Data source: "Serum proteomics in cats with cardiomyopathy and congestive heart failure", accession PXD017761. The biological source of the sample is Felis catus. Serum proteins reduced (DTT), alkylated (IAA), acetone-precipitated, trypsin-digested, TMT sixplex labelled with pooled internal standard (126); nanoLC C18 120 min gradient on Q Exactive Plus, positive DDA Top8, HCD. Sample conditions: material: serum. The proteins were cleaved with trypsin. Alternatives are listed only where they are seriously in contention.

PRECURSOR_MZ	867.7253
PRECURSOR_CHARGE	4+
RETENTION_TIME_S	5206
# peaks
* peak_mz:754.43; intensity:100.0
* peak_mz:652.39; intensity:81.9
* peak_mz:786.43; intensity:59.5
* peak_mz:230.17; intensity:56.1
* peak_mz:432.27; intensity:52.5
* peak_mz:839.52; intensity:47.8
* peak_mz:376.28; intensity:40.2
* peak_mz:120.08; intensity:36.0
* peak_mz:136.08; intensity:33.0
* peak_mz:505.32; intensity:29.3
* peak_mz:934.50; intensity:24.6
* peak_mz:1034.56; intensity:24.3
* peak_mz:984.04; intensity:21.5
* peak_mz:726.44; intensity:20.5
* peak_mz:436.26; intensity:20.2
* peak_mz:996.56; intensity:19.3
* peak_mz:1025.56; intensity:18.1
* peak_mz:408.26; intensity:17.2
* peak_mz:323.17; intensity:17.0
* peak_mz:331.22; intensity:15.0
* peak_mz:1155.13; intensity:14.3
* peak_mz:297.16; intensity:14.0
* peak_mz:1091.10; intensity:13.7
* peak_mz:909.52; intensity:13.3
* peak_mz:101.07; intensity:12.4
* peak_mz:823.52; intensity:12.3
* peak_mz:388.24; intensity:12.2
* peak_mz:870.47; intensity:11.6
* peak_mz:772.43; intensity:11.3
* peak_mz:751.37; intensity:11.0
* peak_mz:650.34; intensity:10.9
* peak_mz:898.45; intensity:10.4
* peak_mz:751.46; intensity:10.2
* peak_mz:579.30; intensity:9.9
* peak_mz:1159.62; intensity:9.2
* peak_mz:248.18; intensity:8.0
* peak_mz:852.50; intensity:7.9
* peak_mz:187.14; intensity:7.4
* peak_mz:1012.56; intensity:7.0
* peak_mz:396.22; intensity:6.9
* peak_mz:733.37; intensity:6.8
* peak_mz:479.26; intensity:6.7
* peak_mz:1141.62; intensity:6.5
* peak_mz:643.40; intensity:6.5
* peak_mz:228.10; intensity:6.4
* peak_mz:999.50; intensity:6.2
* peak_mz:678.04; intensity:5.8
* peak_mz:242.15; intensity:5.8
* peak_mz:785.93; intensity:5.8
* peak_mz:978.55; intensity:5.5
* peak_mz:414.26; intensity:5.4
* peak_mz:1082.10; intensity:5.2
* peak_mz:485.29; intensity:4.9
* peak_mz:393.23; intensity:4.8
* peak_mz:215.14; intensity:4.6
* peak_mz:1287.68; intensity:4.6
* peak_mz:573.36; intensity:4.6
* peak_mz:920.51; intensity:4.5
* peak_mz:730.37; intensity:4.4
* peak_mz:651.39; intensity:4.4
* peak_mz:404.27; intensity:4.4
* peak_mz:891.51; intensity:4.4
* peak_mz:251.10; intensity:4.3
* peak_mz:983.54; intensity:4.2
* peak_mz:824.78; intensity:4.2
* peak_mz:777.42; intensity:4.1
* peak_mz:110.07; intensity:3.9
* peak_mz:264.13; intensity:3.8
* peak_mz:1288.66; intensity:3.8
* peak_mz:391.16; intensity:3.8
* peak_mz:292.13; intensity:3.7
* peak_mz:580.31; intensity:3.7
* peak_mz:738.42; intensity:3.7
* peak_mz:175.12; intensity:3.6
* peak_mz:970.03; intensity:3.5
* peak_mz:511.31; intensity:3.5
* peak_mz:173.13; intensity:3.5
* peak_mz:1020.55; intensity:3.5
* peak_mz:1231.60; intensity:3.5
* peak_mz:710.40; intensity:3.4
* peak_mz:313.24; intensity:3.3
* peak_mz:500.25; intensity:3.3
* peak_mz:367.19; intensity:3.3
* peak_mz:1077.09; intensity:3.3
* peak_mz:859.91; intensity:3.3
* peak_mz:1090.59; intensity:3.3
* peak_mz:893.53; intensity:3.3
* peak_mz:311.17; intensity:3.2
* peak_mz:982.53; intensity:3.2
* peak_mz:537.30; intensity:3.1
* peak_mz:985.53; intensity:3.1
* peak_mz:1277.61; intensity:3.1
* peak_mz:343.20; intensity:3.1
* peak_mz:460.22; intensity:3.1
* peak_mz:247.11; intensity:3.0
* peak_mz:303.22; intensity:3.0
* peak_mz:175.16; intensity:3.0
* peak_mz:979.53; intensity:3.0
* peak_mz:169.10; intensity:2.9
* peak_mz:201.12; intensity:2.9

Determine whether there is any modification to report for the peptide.
Yes - a TMT 6/10/11-plex tag on the N-terminus, a TMT 6/10/11-plex tag on K11 and a TMT 6/10/11-plex tag on K26.

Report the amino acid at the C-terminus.
The residue is lysine (K).

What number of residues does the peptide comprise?
It has 26 residues.

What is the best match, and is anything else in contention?
[TMT6plex]-YGEATFTGTGK[TMT6plex]PAQVTIQYSGTVFEK[TMT6plex] [0.99]

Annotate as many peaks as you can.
{"imm(Q)": 101.07, "imm(F)": 120.08, "imm(Y)": 136.08, "int PA": 169.10, "int VT-CO": 173.13, "int TI-CO": 187.14, "int VT": 201.12, "int TI": 215.14, "whole tag": 230.17, "int IQ": 242.15, "int YS": 251.10, "int QY-CO": 264.13, "int QY": 292.13, "int PAQ": 297.16, "int TIQ": 343.20, "y(1)": 376.28, "b(1)": 393.23, "int PAQV": 396.22, "y(2)": 505.32, "int GTGK[TMT6plex]": 573.36, "b(3)": 579.30, "y(8) 2+": 580.31, "b(4)": 650.34, "y(3)": 652.39, "b(5)-H2O": 733.37, "y(4)": 751.46, "b(11)-H2O 2+": 777.42, "b(11) 2+": 786.43, "y(5)": 852.50, "b(13) 2+": 870.47, "y(6)-H2O": 891.51, "b(6)": 898.45, "y(6)": 909.52, "b(14) 2+": 934.50, "y(7)-H2O": 978.55, "y(7)-NH3": 979.53, "b(15) 2+": 984.04, "y(7)": 996.56, "b(7)": 999.50, "b(16)-H2O 2+": 1025.56, "b(16) 2+": 1034.56, "b(17)-H2O 2+": 1082.10, "b(17) 2+": 1091.10, "y(8)-H2O": 1141.62, "b(18) 2+": 1155.13, "y(8)": 1159.62, "y(9)": 1287.68}